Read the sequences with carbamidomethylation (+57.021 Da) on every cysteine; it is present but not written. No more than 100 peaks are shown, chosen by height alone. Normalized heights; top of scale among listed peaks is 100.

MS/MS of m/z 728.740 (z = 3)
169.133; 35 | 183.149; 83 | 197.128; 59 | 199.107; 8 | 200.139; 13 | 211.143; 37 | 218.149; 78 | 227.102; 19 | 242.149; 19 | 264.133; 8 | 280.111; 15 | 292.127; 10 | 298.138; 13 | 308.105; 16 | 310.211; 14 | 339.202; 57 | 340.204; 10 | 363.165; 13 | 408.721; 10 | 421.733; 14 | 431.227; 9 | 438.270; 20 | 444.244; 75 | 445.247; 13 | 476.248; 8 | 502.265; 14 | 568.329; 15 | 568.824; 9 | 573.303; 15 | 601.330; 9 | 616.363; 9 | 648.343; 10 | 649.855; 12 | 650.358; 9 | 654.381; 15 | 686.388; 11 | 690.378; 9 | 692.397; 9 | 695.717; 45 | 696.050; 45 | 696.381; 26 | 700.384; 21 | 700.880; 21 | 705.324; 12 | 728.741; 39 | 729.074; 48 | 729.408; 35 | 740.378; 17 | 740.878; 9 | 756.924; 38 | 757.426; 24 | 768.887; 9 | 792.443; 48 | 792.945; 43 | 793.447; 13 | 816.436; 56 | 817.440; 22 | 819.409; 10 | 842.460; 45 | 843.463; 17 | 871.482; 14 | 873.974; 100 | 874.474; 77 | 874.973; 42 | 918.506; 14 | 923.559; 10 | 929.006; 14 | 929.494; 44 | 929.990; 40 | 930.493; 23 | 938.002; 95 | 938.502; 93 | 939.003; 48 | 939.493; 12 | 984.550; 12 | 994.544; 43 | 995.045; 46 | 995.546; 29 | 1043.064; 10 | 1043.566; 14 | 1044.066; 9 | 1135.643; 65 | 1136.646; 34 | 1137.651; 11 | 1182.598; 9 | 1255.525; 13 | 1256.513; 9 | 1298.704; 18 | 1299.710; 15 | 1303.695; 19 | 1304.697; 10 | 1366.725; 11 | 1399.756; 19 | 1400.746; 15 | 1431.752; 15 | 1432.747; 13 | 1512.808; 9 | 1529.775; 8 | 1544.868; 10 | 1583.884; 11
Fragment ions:
218.149 → y2
444.244 → y4
654.381 → y6
923.559 → y8
1135.643 → y10
568.329 → y10++
1298.704 → y11
649.855 → y11++
1399.756 → y12
700.384 → y12++
756.924 → y13++
1583.884 → y14
792.443 → y14++
873.974 → y15++
938.002 → y16++
994.544 → y17++
1043.064 → y18++
695.717 → y18+++
197.128 → b2
310.211 → b3
438.270 → b4
601.330 → b5
200.139 → y2-H2O
929.006 → y16-H2O++
929.494 → y16-NH3++
1512.808 → b13-H2O
169.133 → a2
728.741 → precursor+++
183.149 → int PI-CO
199.107 → int PE-CO
211.143 → int PI
227.102 → int PE
242.149 → int IQ
264.133 → int QY-CO
292.127 → int QY
298.138 → int PEA
339.202 → int PIQ
363.165 → int QYA
476.248 → int IQYA
502.265 → int PIQY
573.303 → int PIQYA
686.388 → int PIQYAL
340.204 → int PIQ isotope
445.247 → y4 isotope
650.358 → y11++ isotope
696.050 → y18+++ isotope
696.381 → y18+++ 2nd isotope
700.880 → y12++ isotope
729.074 → precursor+++ isotope
729.408 → precursor+++ 2nd isotope
757.426 → y13++ isotope
792.945 → y14++ isotope
793.447 → y14++ 2nd isotope
874.474 → y15++ isotope
874.973 → y15++ 2nd isotope
929.990 → y16-NH3++ isotope
930.493 → y16-NH3++ 2nd isotope
938.502 → y16++ isotope
939.003 → y16++ 2nd isotope
995.045 → y17++ isotope
995.546 → y17++ 2nd isotope
1043.566 → y18++ isotope
1044.066 → y18++ 2nd isotope
1136.646 → y10 isotope
1137.651 → y10 2nd isotope
1299.710 → y11 isotope
Best candidate: VPIQYALTYPDRLPLPEAK
P(correct): 0.99
Elemental formula: C103H162N24O28
Calculated monoisotopic mass: 2183.1990 Da
Explained intensity: 81%
Bond coverage: 13 of 18
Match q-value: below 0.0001
Protein match: 1-deoxy-D-xylulose 5-phosphate reductoisomerase (dxr, A0ABM5LWK5)
Protein positions: 266-284
Neutral mass: 2183.198 Da
Residues whose order the peaks leave open: P10-D11, R12-L13, P14-L15, P16-E17, A18-K19

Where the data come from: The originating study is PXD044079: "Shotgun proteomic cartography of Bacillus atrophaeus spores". The sample analysed here came from Bacillus atrophaeus ATCC 9372. Experimental condition: strain: ATCC 9372; material: spores; extract: SDS-PAGE single band, trypsin digest. Protease: trypsin. Spectra from Q Exactive HF.